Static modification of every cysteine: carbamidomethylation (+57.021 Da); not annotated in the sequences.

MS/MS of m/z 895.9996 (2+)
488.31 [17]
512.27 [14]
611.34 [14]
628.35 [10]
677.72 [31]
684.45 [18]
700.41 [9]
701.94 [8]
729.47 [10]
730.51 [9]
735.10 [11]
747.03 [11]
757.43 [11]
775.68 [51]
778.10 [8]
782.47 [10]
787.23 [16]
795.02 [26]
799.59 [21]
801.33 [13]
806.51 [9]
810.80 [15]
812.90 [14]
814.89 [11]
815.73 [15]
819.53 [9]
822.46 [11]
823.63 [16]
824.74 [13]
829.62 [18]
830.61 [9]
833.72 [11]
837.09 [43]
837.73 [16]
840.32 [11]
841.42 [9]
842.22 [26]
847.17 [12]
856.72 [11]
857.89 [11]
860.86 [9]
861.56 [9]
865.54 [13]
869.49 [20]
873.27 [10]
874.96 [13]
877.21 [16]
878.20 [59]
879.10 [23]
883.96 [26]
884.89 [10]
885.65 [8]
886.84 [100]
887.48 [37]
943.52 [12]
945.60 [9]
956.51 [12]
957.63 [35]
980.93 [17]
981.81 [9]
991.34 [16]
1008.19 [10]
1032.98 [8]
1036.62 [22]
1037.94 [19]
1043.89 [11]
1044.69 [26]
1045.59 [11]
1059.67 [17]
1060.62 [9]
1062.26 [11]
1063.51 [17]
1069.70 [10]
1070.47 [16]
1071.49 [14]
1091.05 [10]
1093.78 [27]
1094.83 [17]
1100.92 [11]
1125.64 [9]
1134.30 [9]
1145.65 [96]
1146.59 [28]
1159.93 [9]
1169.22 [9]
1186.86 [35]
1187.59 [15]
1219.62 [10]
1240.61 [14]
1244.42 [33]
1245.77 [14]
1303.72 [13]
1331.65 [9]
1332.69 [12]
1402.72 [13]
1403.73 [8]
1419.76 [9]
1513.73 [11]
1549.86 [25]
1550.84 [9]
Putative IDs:
* QIFGTVTTQDLVDIIK (almost certain, 99%)
Mods: none
Precursor error: +1.2 ppm
Intensity explained: 29%
Backbone bonds with an ion: 8 of 15
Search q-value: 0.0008
Order not fixed by the main ion series: Q1-I2, G4-T5, Q9-D10, L11-V12, D13-K16
Fragment annotation:
- y4, 488.31
- b6-H2O, 628.35
- y6, 700.41
- b7-H2O, 729.47
- y14++, 775.68
- precursor-H2O++, 886.84
- y8, 943.52
- y9, 1044.69
- y9 13C, 1045.59
- y10, 1145.65
- y10 13C, 1146.59
- b11-NH3, 1187.59
- y11, 1244.42
- b12, 1303.72
- y13, 1402.72
- y13 13C, 1403.73
- b14-H2O, 1513.73
- y14, 1549.86
- y14 13C, 1550.84

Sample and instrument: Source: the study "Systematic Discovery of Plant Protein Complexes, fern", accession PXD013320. Organism(s): Ceratopteris richardii. Recorded for this sample: run type: fraction series; material: frond extract; extract: native extract, size exclusion chromatography. Peptides were produced with trypsin as the protease. Which instrument? Orbitrap Fusion. MS2 resolution: low (0.5 m/z tolerance).